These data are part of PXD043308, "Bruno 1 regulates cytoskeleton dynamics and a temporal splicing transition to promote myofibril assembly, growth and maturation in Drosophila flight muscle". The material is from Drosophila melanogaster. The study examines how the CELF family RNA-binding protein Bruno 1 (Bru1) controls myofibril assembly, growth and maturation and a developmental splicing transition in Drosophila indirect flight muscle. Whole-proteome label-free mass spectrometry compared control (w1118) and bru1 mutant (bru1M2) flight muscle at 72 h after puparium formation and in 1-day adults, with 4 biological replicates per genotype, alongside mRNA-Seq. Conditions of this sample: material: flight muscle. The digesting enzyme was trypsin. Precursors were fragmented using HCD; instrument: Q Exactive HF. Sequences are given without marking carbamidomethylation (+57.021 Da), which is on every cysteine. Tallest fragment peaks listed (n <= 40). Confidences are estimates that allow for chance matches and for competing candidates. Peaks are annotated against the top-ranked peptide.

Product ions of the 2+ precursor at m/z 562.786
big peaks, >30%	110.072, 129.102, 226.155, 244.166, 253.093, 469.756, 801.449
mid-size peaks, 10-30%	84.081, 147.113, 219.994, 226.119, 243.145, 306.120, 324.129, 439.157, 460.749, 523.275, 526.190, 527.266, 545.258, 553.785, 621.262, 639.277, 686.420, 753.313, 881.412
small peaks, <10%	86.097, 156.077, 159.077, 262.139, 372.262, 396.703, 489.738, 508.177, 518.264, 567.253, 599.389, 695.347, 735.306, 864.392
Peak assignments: 147.11 -> y1 +K | 244.17 -> y2 +P | 372.26 -> y3 +K | 599.39 -> y5 +LN | 686.42 -> y6 +S | 801.45 -> y7 +D | 469.76 -> y8²⁺ +H | 527.27 -> y9²⁺ +D | 324.13 -> b3 +ADH | 439.16 -> b4 +D | 526.19 -> b5 +S | 639.28 -> b6 +L | 753.31 -> b7 +N | 881.41 -> b8 +K | 489.74 -> b9²⁺ +P | 129.10 -> y1-H2O | 226.16 -> y2-H2O | 460.75 -> y8-H2O²⁺ | 518.26 -> y9-H2O²⁺ | 306.12 -> b3-H2O | 508.18 -> b5-H2O | 621.26 -> b6-H2O | 735.31 -> b7-H2O | 864.39 -> b8-NH3 | 159.08 -> a2 | 553.79 -> prec-H2O²⁺ | 243.15 -> int(NK) | 253.09 -> int(DH) | 84.08 -> Imm-K-NH3 | 86.10 -> Imm-L/I | 110.07 -> Imm-H
Candidates:
#1 ADHDSLNKPK (high)
Formula: C47H77N15O17
Calculated mass: 1123.5622 Da
Intensity explained: 88%
Cleavages seen: 9 of 9
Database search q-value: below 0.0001